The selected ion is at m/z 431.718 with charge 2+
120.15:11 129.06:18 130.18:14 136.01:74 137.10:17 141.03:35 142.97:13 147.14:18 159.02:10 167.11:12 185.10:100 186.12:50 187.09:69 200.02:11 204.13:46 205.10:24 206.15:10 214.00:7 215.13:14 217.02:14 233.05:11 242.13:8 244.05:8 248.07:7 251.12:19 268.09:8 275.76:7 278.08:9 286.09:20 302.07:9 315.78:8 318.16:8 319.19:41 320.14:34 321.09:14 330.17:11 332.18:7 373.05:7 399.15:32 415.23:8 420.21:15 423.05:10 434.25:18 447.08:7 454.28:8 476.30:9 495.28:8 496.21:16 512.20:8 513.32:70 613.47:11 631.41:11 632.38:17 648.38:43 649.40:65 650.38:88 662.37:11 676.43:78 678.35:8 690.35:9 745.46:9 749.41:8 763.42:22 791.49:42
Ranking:
- ADYNLTR[Label:13C(6)15N(4)] [0.99]
Mods: a heavy SILAC label on R7
Elemental formula: C30[13C]6H57N7[15N]4O13
Monoisotopic mass: 861.4220 Da
Intensity explained: 39%
Cleavages seen: 6 of 6
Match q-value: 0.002
Source protein: Valine--tRNA ligase (VARS1, P26640)
Protein positions: 1123-1129
Organism: Homo sapiens
Measured neutral mass: 861.421 Da
Peak annotations:
y1+ 185.10
y2+ 286.09
y3+ 399.15
y4+ 513.32
y5+ 676.43
y6+ 791.49
b2+ 187.09
b6+ 678.35
y1-H2O+ 167.11
y2-H2O+ 268.09
y4-H2O+ 495.28
b3-H2O+ 332.18
b4-NH3+ 447.08
a2+ 159.02
parent-H2O++ 423.05
Y immonium 136.01

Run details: organism=Homo sapiens. Sample conditions: strain: HEK293 Flp-In T-REx; material: whole cell lysate; medium: SILAC DMEM high glucose with 10% dialyzed FBS; time: 72 h after siRNA transfection; silac mix: TRABD siRNA versus non-targeting siRNA. Proteins were digested with trypsin. Fragmentation: HCD; instrument: Orbitrap Ascend. Fragment tolerance: 0.5 m/z.